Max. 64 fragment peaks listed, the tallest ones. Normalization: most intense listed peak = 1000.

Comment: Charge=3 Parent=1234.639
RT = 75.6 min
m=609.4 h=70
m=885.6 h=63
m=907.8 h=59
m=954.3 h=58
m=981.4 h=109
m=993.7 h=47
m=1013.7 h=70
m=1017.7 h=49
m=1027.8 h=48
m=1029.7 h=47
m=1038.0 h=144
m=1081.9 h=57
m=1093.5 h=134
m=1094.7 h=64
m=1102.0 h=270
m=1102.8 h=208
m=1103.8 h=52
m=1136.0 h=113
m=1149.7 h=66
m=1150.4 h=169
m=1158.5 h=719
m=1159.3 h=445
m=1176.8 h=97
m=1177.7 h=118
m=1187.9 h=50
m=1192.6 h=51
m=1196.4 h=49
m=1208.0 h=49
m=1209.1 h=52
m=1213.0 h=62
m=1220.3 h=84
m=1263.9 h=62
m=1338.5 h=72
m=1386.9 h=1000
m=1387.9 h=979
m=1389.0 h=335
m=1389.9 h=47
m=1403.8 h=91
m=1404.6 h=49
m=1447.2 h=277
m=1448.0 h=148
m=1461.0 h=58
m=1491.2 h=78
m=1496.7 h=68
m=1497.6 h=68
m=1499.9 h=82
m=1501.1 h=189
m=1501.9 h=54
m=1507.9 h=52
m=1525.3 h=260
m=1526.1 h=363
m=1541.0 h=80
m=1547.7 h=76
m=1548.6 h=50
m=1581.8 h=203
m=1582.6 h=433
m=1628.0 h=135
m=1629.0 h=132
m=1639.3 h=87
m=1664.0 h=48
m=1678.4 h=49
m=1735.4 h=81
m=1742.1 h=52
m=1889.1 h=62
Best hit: LGANAILGVSMAC(+57.02)ARAAADFLQ(+0.98)IPLYQYLGGFNSK 70%
Neutral mass: 3700.895 Da
Peak annotations: 1386.9 is y12; 1387.9 is y12 13C; 1158.5 is b23²⁺; 1447.2 is y26²⁺; 1102.0 is b22²⁺; 1525.3 is y28²⁺; 1581.8 is y29²⁺; 1628.0 is b17; 1093.5 is b22-H2O²⁺; 981.4 is b20²⁺; 1176.8 is y10; 1403.8 is y25²⁺; 1499.9 is y13; 1491.2 is b28²⁺; 1547.7 is b29²⁺; 1338.5 is y24²⁺; 609.4 is y6; 1013.7 is y9; 1149.7 is b23-H2O²⁺; 885.6 is y8; 1889.1 is y16; 1263.9 is b25²⁺; 907.8 is b19²⁺; 1742.1 is y15; 1027.8 is b11; 993.7 is y17-H2O²⁺

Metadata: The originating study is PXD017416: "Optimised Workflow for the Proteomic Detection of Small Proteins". Taxonomy: Bacillus subtilis subsp. subtilis str. 168. Sample details: strain: 168 trp+; material: cells (intracellular proteins); extract: Lys-C digest; method: LTQ Orbitrap Elite, CID. Which fragmentation method? CID. The fragment scans are low resolution (about ±0.5 m/z).